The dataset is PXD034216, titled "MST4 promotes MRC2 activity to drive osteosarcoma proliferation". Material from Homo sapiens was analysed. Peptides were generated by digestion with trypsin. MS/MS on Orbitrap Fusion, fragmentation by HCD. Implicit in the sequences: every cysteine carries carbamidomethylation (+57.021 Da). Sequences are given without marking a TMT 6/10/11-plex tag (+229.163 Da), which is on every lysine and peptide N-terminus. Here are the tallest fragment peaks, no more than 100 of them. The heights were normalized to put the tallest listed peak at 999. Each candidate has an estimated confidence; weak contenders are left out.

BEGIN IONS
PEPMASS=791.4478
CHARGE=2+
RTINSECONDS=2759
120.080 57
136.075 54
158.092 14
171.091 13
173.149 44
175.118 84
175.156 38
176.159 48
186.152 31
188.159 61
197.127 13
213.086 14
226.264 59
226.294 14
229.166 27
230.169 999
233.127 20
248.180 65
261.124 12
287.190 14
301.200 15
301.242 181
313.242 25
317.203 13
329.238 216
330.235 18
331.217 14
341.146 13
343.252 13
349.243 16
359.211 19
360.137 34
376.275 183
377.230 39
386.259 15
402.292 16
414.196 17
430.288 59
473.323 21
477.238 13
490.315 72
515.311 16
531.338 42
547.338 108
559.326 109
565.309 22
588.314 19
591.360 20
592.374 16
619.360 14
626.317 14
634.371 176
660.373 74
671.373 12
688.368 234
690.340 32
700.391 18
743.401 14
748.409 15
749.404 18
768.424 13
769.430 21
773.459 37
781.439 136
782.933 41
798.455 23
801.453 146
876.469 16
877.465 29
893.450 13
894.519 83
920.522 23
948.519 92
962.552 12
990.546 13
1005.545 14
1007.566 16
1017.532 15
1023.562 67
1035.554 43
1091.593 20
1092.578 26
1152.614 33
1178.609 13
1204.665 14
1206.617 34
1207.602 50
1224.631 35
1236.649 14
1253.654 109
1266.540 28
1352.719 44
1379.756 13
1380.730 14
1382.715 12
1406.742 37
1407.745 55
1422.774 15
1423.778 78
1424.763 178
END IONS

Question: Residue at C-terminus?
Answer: Residue: lysine (K).

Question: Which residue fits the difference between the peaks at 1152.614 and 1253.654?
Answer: Difference 101.040, in line with threonine (T) (residue mass 101.048).

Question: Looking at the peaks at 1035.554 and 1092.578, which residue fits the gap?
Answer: Peak-to-peak difference 57.024; matches glycine (G), residue mass 57.021.

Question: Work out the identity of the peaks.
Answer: [(376.28, "y1+"), (490.32, "y2+"), (547.34, "y3+"), (634.37, "y4+"), (781.44, "y5+"), (894.52, "y6+"), (1023.56, "y7+"), (1152.61, "y8+"), (1253.65, "y9+"), (329.24, "b1+"), (430.29, "b2+"), (559.33, "b3+"), (688.37, "b4+"), (801.45, "b5+"), (948.52, "b6+"), (1035.55, "b7+"), (1092.58, "b8+"), (1206.62, "b9+"), (1005.55, "y7-H2O+"), (1017.53, "b7-H2O+"), (301.24, "a1+"), (402.29, "a2+"), (531.34, "a3+"), (660.37, "a4+"), (773.46, "a5+"), (920.52, "a6+"), (782.93, "p-NH3++"), (360.14, "internal TEE"), (120.08, "imm F"), (230.17, "whole tag")]

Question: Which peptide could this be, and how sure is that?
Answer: VTEELFSGNK
Posterior probability: 0.99